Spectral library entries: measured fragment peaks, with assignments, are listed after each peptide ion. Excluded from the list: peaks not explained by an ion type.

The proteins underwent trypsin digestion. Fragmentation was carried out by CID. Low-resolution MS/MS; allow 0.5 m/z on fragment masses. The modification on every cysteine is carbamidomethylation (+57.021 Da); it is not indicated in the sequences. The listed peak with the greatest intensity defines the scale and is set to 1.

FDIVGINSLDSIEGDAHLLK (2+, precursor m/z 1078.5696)
(510.40 0.07) [y_4]
(514.23 0.08) [b_5-H2O]
(532.30 0.11) [b_5]
(581.38 0.23) [y_5]
(582.34 0.09) [y_5 isotope]
(645.49 0.10) [b_6]
(753.57 0.32) [y_7]
(754.63 0.14) [y_7 isotope]
(812.83 0.08) [y_15 2+]
(841.65 0.38) [y_16 2+]
(846.46 0.11) [b_8]
(864.45 0.15) [y_8-H2O]
(865.61 0.09) [y_8-H2O isotope]
(882.46 0.68) [y_8]
(883.48 0.27) [y_8 isotope]
(891.23 0.43) [y_17 2+]
(938.73 0.13) [y_18-H2O 2+]
(942.63 0.09) [b_9-NH3]
(947.84 0.45) [y_18 2+]
(995.65 0.24) [y_9]
(996.64 0.14) [y_9 isotope]
(1082.61 0.19) [y_10]
(1083.58 0.15) [y_10 isotope]
(1197.65 0.71) [y_11]
(1198.64 0.51) [y_11 isotope]
(1310.75 0.41) [y_12]
(1311.74 0.28) [y_12 isotope]
(1397.77 0.52) [y_13]
(1398.79 0.30) [y_13 isotope]
(1493.81 0.08) [y_14-H2O]
(1494.76 0.19) [y_14-NH3]
(1511.80 1.00) [y_14]
(1512.80 0.78) [y_14 isotope]
(1624.91 0.11) [y_15]
(1626.04 0.07) [y_15 isotope]
(1646.89 0.07) [b_16]
(1663.93 0.09) [y_16-H2O]
(1681.89 0.45) [y_16]
(1682.95 0.34) [y_16 isotope]
ID confidence: near certain, 99%

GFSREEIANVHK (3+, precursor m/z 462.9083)
(177.07 0.08) [a_2]
(205.16 0.02) [b_2]
(266.21 0.02) [y_2-H2O]
(480.30 0.03) [y_4-NH3]
(497.26 0.18) [y_4]
(498.31 0.05) [y_4 isotope]
(550.30 0.03) [y_5-H2O]
(551.27 0.05) [y_5-NH3]
(559.26 0.03) [b_5-H2O]
(568.31 0.33) [y_5]
(569.32 0.10) [y_5 isotope]
(583.05 0.22) [y_10-H2O 2+]
(592.00 1.00) [y_10 2+]
(620.95 0.10) [b_11 2+]
(681.33 0.06) [y_6]
(706.33 0.17) [b_6]
(707.35 0.04) [b_6 isotope]
(819.42 0.05) [b_7]
ID confidence: near certain, 99%

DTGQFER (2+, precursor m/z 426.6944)
(175.15 0.13) [y_1]
(189.12 0.16) [a_2]
(199.12 0.03) [b_2-H2O]
(217.12 0.21) [b_2]
(256.17 0.07) [b_3-H2O]
(286.21 0.03) [y_2-H2O]
(304.27 0.12) [y_2]
(451.30 0.59) [y_3]
(452.28 0.05) [y_3 isotope]
(531.25 0.03) [b_5-H2O]
(549.22 0.04) [b_5]
(562.26 0.04) [y_4-NH3]
(579.32 0.16) [y_4]
(580.38 0.02) [y_4 isotope]
(618.33 0.05) [y_5-H2O]
(619.33 0.07) [y_5-NH3]
(636.36 1.00) [y_5]
(637.31 0.09) [y_5 isotope]
(660.21 0.04) [b_6-H2O]
(678.35 0.04) [b_6]
ID confidence: near certain, 98%

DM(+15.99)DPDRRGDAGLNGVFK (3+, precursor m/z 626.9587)
(294.26 0.07) [y_2]
(378.19 0.10) [b_3]
(430.81 0.14) [y_12 3+]
(489.28 0.04) [y_10 2+]
(501.50 1.00) [y_14 3+]
(537.86 0.17) [b_9 2+]
(645.58 0.60) [y_12 2+]
(728.37 0.03) [b_6-H2O]
(744.11 0.23) [b_14 2+]
(746.47 0.15) [b_6]
(751.68 0.26) [y_14 2+]
(793.61 0.37) [b_15 2+]
(805.54 0.14) [y_8]
(806.53 0.06) [y_8 isotope]
(867.19 0.28) [b_16 2+]
ID confidence: very likely, 90%

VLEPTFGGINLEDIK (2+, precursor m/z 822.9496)
(260.24 0.01) [y_2]
(342.26 0.03) [b_3]
(375.26 0.03) [y_3]
(504.24 0.04) [y_4]
(553.25 0.02) [y_10 2+]
(603.88 0.03) [y_11 2+]
(617.40 0.03) [y_5]
(643.51 0.05) [y_12-H2O 2+]
(652.49 1.00) [y_12 2+]
(669.35 0.03) [b_6-H2O]
(687.33 0.08) [b_6]
(688.43 0.01) [b_6 isotope]
(731.41 0.13) [y_6]
(732.43 0.02) [y_6 isotope]
(744.32 0.03) [b_7]
(844.53 0.04) [y_7]
(901.50 0.11) [y_8]
(902.62 0.02) [y_8 isotope]
(914.60 0.03) [b_9]
(915.56 0.01) [b_9 isotope]
(958.54 0.37) [y_9]
(959.53 0.09) [y_9 isotope]
(1105.63 0.12) [y_10]
(1106.59 0.03) [y_10 isotope]
(1206.77 0.03) [y_11]
(1270.71 0.02) [b_12]
(1285.70 0.01) [y_12-H2O]
(1303.71 0.40) [y_12]
(1304.69 0.14) [y_12 isotope]
(1385.62 0.03) [b_13]
(1386.74 0.02) [b_13 isotope]
(1432.73 0.04) [y_13]
(1433.78 0.02) [y_13 isotope]
(1498.77 0.02) [b_14]
ID confidence: near certain, 99%

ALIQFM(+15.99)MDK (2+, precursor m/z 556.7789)
(185.11 0.10) [b_2]
(262.19 0.04) [y_2]
(298.31 0.10) [b_3]
(393.29 0.10) [y_3]
(426.29 0.08) [b_4]
(464.83 1.00) [y_7 2+]
(573.32 0.06) [b_5]
(687.35 0.65) [y_5]
(688.35 0.07) [y_5 isotope]
(703.46 0.03) [b_6-NH3]
(720.31 0.11) [b_6]
(798.39 0.08) [y_6-NH3]
(815.35 0.82) [y_6]
(816.32 0.12) [y_6 isotope]
(851.48 0.05) [b_7]
(928.44 0.59) [y_7]
(929.50 0.08) [y_7 isotope]
(966.36 0.08) [b_8]
ID confidence: very likely, 95%
Other contenders: ALIQFMM(+15.99)DK (long shot, 5%)